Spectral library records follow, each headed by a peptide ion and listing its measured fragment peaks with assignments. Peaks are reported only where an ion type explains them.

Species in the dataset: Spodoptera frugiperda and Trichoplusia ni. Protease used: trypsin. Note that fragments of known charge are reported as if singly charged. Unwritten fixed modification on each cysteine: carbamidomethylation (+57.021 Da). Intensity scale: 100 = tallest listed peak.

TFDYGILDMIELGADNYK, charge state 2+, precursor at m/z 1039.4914
m/z 120.081 (25) = immonium F
m/z 129.102 (9) = y1-18
m/z 136.075 (31) = immonium Y
m/z 143.118 (9) = int GI-28
m/z 147.113 (13) = y1
m/z 171.113 (7) = int GI
m/z 215.139 (8) = int IE-28
m/z 221.128 (100) = a2
m/z 230.077 (7) = int DN
m/z 243.133 (7) = int IE
m/z 247.074 (7) = int DM
m/z 249.123 (42) = b2
m/z 251.102 (19) = int DY-28
m/z 263.103 (18) = int FD
m/z 279.097 (16) = int DY
m/z 310.175 (19) = y2
m/z 334.175 (13) = int YGI
m/z 336.118 (36) = int DYG
m/z 346.139 (11) = b3-18
m/z 360.157 (14) = int LDM
m/z 364.150 (89) = b3
m/z 407.192 (9) = y3-17
m/z 424.219 (36) = y3
m/z 449.203 (11) = int DYGI
m/z 483.186 (6) = int FDYG
m/z 489.198 (11) = int DMIE
m/z 522.214 (8) = y4-17
m/z 539.246 (27) = y4
m/z 566.221 (23) = b5-18
m/z 584.232 (19) = b5
m/z 610.282 (20) = y5
m/z 650.277 (7) = y6-17
m/z 667.304 (71) = y6
m/z 679.307 (10) = b6-18
m/z 697.317 (9) = b6
m/z 763.358 (7) = y7-17
m/z 780.386 (46) = y7
m/z 891.415 (18) = y8-18
m/z 909.429 (35) = y8
m/z 1022.514 (19) = y9
m/z 1153.553 (22) = y10
m/z 1268.581 (29) = y11
m/z 1381.665 (35) = y12
m/z 1551.766 (11) = y14
Conf.: 0.99